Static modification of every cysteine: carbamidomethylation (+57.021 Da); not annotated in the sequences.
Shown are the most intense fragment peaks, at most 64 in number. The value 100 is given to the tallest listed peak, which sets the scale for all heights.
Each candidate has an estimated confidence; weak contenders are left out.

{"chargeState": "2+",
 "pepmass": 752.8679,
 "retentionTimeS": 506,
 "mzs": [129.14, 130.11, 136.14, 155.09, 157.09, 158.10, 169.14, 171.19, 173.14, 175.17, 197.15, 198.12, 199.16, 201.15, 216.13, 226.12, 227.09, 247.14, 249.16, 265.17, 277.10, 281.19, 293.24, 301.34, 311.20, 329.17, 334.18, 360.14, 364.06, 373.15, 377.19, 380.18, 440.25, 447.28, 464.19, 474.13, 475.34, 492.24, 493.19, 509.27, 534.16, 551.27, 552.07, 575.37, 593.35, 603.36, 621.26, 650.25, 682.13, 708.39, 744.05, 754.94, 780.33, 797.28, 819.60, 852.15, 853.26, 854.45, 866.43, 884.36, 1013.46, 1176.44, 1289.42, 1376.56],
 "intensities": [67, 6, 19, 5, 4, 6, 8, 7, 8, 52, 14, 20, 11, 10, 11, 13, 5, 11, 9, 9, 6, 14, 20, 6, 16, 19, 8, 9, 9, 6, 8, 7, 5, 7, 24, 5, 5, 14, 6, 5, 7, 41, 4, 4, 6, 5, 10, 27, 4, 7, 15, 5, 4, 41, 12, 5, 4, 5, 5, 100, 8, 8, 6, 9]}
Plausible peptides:
#1 KSLYESFVSSSDR | very high
Monoisotopic mass: 1503.7205 Da
Cleavages seen: 11 of 12
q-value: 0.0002
Neutral mass: 1503.721 Da
Peak assignments: 175.17 (y1), 377.19 (y3), 464.19 (y4), 551.27 (y5), 650.25 (y6), 797.28 (y7), 884.36 (y8), 1013.46 (y9), 1176.44 (y10), 1289.42 (y11), 1376.56 (y12), 216.13 (b2), 329.17 (b3), 492.24 (b4), 621.26 (b5), 708.39 (b6), 157.09 (y1-H2O), 158.10 (y1-NH3), 360.14 (y3-NH3), 447.28 (y4-NH3), 534.16 (y5-NH3), 780.33 (y7-NH3), 866.43 (y8-H2O), 198.12 (b2-H2O), 311.20 (b3-H2O), 474.13 (b4-H2O), 603.36 (b5-H2O), 593.35 (a5), 744.05 (precursor-H2O^2), 136.14 (immonium Y), 493.19 (b4 iso1), 552.07 (y5 iso1)

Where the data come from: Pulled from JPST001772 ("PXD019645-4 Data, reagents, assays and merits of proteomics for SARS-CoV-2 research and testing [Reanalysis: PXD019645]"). The peptides come from proteins digested with trypsin. The instrument was Orbitrap Fusion Lumos. Fragments were measured at unit resolution, so match them within 0.5 m/z.